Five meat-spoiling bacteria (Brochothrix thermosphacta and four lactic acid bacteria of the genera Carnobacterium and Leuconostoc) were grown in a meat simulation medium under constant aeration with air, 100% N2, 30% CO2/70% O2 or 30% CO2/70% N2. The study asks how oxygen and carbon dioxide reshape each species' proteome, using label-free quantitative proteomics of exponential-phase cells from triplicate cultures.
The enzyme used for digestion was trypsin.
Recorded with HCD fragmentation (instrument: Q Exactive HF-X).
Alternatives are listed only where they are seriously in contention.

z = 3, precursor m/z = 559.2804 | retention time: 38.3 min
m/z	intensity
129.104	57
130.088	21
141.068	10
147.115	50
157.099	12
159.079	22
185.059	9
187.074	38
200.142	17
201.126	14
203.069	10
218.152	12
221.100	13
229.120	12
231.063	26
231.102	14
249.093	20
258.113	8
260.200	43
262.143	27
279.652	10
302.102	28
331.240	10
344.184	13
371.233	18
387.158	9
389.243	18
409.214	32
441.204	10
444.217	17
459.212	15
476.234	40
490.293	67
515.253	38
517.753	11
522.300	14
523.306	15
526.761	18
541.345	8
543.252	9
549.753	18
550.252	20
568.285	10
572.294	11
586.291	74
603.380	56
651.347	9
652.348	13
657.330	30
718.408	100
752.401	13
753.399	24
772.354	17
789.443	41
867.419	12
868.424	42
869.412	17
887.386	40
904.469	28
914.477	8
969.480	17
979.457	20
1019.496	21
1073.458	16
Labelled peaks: y(1)+ 147.115, y(2)+ 260.200, y(3)+ 389.243, y(4)+ 490.293, y(5)+ 603.380, y(6)+ 718.408, y(7)+ 789.443, y(8)+ 904.469, y(9)+ 1019.496, b(2)+ 200.142, b(4)+ 444.217, b(5)+ 515.253, b(6)+ 586.291, b(7)+ 657.330, b(8)+ 772.354, b(9)+ 887.386, b(11)+ 1073.458, y(1)-H2O+ 129.104, y(1)-NH3+ 130.088, y(3)-H2O+ 371.233, b(6)-H2O+ 568.285, int(DA-CO) 159.079, int(DA) 187.074, int(DL-CO) 201.126, int(DD-CO) 203.069, int(DL) 229.120, int(DD) 231.063, int(TE) 231.102, int(DAA) 258.113, int(ADD) 302.102, int(LTE) 344.184, int(EDAA) 387.158, int(DLTE) 459.212
Proposed peptide: AKEDAAADDADLTELK
Match confidence: 99%
Competing matches: none
Modified residues: none
Elemental formula: C69H114N18O30
Monoisotopic mass: 1674.7948 Da
Precursor mass error: +14.6 ppm
Intensity explained: 66%
Bonds covered: 13 of 15
From protein: Chaperone protein DnaK (dnaK, A0A9Q3XUY8)
Protein positions: 546-561
Protein's organism: Leuconostoc gasicomitatum
Likely also present: M(+15.99)TDTEIFDK (2+, m/z 558.26): b(2)+ 249.093, y(2)+ 262.143, y(3)+ 409.214, y(4)+ 522.300, y(5)+ 651.347, y(7)+ 867.419